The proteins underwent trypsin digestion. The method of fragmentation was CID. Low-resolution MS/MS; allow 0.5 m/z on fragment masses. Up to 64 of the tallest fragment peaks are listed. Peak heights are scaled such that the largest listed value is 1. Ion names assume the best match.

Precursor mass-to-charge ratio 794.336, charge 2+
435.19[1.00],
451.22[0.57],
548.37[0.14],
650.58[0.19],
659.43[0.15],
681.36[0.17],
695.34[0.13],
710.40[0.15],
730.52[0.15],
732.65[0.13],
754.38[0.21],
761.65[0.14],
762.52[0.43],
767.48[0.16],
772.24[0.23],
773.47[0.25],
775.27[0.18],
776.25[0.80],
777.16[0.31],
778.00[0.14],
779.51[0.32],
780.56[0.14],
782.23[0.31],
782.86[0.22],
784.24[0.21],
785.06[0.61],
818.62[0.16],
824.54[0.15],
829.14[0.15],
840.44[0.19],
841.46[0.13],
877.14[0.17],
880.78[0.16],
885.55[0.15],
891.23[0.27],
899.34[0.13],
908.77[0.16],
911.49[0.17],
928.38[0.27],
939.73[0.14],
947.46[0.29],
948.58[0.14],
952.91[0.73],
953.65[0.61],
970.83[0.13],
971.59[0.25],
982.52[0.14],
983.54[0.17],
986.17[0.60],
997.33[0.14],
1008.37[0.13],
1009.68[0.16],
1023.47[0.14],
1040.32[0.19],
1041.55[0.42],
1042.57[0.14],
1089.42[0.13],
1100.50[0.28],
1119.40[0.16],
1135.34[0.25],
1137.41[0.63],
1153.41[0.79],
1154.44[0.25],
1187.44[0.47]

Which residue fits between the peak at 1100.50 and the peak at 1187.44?
That is a gap of 86.94, so it matches serine (S) (residue mass 87.03).

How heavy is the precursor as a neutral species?
With 1.00728 as the proton mass, (m/z − 1.00728) × 2 = 1586.657 Da.

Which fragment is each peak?
435.19	y3
548.37	y4
695.34	y5
785.06	precursor-H2O²⁺
1040.32	b9
1100.50	y8
1135.34	b10-H2O
1153.41	b10
1154.44	b10+i
1187.44	y9

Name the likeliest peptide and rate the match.
- DGDLSEM(+15.99)EM(+15.99)IPYR (prob. 99%)

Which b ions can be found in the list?
b9 and b10.

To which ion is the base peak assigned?
m/z 435.19 corresponds to y3, i.e. the last 3 residues (PYR), charge 1+.